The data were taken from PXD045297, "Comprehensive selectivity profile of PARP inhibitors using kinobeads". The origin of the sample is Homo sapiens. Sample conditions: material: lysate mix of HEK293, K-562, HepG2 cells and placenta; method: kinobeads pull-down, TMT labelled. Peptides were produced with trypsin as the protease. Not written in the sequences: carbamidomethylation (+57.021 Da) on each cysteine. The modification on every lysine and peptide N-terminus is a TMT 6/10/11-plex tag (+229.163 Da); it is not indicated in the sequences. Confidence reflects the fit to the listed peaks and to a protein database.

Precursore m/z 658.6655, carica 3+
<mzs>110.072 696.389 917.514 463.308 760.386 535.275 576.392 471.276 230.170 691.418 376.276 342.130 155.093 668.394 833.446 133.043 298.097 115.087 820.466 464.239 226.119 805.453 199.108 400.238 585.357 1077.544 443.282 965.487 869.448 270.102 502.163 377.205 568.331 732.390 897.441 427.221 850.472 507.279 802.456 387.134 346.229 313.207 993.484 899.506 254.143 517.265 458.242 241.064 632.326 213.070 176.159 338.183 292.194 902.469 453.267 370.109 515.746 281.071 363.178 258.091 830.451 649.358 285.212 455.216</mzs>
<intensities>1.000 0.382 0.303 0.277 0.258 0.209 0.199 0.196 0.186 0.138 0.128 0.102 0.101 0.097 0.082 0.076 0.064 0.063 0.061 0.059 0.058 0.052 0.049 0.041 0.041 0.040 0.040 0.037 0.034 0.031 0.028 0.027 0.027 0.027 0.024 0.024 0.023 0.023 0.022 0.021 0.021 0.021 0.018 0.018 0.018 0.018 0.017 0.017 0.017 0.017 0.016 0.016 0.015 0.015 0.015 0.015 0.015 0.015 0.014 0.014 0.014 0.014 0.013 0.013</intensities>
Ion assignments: 376.276 -> y1, 463.308 -> y2, 576.392 -> y3, 691.418 -> y4, 820.466 -> y5, 917.514 -> y6, 1077.544 -> y7, 377.205 -> b1, 464.239 -> b2, 535.275 -> b3, 632.326 -> b4, 760.386 -> b5, 897.441 -> b6, 802.456 -> y5-H2O, 899.506 -> y6-H2O, 400.238 -> b2-CH4SO, 471.276 -> b3-CH4SO, 517.265 -> b3-H2O, 568.331 -> b4-CH4SO, 696.389 -> b5-CH4SO, 833.446 -> b6-CH4SO, 507.279 -> a3, 732.390 -> a5, 869.448 -> a6, 226.119 -> int. PQ, 258.091 -> int. CP, 270.102 -> int. HC-CO, 298.097 -> int. HC, 342.130 -> int. PED, 363.178 -> int. PQH, 387.134 -> int. CPE, 455.216 -> int. PEDI, 502.163 -> int. CPED, 110.072 -> Imm-H, 133.043 -> Imm-C(cam), 230.170 -> cleaved tag
Assignment: M[+15.9949]SAPQHCPEDISK
Match confidence: high
Could also be: nothing close
Mods: oxidation on M1; Molecular formula: C77[13C]8H138N20[15N]2O27S2; Theoretical neutral mass: 1972.9752 Da; Bond coverage: 12 of 12; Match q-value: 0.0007; Organism: Homo sapiens; Precursor neutral mass: 1972.975 Da; Stretches of unproven order: none